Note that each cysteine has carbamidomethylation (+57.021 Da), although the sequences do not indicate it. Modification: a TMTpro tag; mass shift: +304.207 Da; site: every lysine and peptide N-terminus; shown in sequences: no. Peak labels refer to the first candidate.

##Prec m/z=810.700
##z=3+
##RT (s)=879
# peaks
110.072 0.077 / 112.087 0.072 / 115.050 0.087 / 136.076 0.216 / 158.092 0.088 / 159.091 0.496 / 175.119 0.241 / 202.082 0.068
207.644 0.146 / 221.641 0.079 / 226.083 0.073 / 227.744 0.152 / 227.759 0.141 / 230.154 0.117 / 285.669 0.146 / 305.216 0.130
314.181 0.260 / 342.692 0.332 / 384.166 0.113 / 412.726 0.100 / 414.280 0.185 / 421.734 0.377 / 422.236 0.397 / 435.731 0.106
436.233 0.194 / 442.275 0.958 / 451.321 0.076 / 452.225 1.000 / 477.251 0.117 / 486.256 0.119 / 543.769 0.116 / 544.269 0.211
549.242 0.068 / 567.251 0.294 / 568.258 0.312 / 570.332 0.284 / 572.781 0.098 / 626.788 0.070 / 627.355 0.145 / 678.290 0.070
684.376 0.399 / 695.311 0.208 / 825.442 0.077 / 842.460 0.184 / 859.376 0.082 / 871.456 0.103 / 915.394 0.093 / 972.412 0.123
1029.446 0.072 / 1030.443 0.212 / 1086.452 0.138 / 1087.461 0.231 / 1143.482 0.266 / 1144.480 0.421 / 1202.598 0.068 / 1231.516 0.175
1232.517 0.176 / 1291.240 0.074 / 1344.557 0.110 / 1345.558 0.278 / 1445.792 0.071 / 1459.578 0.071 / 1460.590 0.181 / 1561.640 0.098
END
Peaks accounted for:
  110.072 immonium H
  112.087 immonium R-NH3
  115.050 GG internal
  136.076 immonium Y
  158.092 y1-NH3
  159.091 immonium W
  175.119 y1
  202.082 GGS internal
  221.641 b1 2+
  285.669 b2 2+
  305.216 tag ion
  314.181 b3 2+
  342.692 b4 2+
  414.280 a1
  435.731 b5 2+
  442.275 b1
  452.225 y4
  477.251 b6-H2O 2+
  486.256 b6 2+
  543.769 b7 2+
  549.242 y5-H2O
  567.251 y5
  570.332 b2
  627.355 b3
  678.290 y6-NH3
  684.376 b4
  695.311 y6
  859.376 b16-H2O 2+
  915.394 y8
  972.412 y9
  1029.446 y10
  1086.452 y11
  1143.482 y12
  1344.557 y15
  1459.578 y16
Rank 1: HQGGWTDGGSGGGGGYQDGGYR (99%)
Formula: C96[13C]7H145N31[15N]2O36
Monoisotopic mass: 2429.0706 Da
Intensity explained: 60%
Bond coverage: 16 of 21
Protein match: Protein FAM98A (FAM98A, Q8NCA5)
Species: Homo sapiens

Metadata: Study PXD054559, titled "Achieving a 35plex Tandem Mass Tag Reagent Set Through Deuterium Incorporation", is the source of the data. Origin (species): Homo sapiens. Sample conditions: material: cells. Digestion protease: trypsin. Fragmentation used: HCD.